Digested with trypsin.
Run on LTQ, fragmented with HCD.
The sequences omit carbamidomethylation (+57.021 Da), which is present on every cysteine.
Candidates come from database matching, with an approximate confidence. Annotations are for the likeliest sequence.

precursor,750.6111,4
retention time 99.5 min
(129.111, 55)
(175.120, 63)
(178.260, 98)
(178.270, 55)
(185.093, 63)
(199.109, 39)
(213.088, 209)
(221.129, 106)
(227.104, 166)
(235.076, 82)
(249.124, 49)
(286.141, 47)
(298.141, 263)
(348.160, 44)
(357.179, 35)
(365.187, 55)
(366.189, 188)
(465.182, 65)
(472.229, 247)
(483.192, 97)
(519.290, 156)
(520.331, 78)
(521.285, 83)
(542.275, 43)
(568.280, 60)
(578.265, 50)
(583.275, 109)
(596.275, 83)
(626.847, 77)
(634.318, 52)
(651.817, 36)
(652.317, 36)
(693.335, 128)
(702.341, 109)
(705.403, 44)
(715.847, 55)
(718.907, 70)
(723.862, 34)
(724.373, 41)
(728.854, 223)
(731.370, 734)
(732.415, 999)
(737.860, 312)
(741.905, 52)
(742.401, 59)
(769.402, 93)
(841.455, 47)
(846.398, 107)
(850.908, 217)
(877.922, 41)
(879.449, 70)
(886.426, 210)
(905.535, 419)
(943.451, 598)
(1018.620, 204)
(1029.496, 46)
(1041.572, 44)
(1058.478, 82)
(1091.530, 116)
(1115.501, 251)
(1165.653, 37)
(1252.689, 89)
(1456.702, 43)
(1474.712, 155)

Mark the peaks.
175.120 y1, 185.093 internal-PD-CO, 199.109 internal-PE-CO, 213.088 internal-PD, 227.104 internal-PE, 286.141 internal-IGD, 298.141 internal-APE, 357.179 y7-H2O^2, 366.189 y7^2, 472.229 y9^2, 519.290 y5, 542.275 b5, 583.275 internal-PEAIGD, 634.318 y6, 651.817 b12^2, 652.317 b12^2 13C, 693.335 b13-H2O^2, 702.341 b13^2, 728.854 b14-H2O^2, 731.370 y7, 737.860 b14^2, 846.398 y8, 850.908 b16^2, 879.449 b8, 886.426 b17^2, 943.451 y9, 1058.478 y10, 1091.530 b10, 1115.501 y11, 1456.702 b14-H2O, 1474.712 b14

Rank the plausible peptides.
FASHVLSHPDPNTAPEAIGDPDPDSAVSR, 0.99

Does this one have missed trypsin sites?
None present.

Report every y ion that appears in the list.
y1, y5, y6, y7, y8, y9, y10 and y11.